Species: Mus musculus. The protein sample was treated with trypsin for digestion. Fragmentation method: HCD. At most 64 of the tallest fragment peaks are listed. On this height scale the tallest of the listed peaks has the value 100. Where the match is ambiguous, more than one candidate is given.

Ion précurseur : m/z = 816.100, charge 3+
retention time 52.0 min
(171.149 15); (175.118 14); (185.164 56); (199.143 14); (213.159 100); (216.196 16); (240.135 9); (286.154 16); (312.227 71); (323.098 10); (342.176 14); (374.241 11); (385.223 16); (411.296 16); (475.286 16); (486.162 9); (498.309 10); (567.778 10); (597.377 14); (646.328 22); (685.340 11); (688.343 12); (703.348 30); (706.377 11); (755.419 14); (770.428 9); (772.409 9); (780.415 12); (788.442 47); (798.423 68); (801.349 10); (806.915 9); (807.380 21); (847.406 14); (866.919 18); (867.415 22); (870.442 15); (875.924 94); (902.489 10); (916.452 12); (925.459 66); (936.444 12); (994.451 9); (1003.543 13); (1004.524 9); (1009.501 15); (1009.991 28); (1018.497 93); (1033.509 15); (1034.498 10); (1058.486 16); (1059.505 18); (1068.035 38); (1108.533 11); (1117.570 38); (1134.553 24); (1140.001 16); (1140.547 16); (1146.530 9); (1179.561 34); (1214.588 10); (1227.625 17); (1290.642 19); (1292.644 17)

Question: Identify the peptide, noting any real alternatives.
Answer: IVVVWVGTNNHSHTAEQVTGGIK - 99%

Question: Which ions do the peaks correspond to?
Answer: 171.15 VV-CO internal, 185.16 a2, 199.14 VV internal, 213.16 b2, 286.15 VW internal, 312.23 b3, 374.24 y4, 385.22 VVW internal, 411.30 b4, 475.29 y5, 597.38 b5, 847.41 y16^2, 866.92 y17-H2O^2, 867.42 y17-NH3^2, 875.92 y17^2, 902.49 y9, 916.45 y18-H2O^2, 925.46 y18^2, 1003.54 y10, 1009.50 y19-H2O^2, 1009.99 y19-NH3^2, 1018.50 y19^2, 1059.51 y20-NH3^2, 1068.04 y20^2, 1117.57 y21^2, 1227.63 y12

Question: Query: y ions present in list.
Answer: y4, y5, y9, y10, y12, y16, y17, y18, y19, y20 and y21.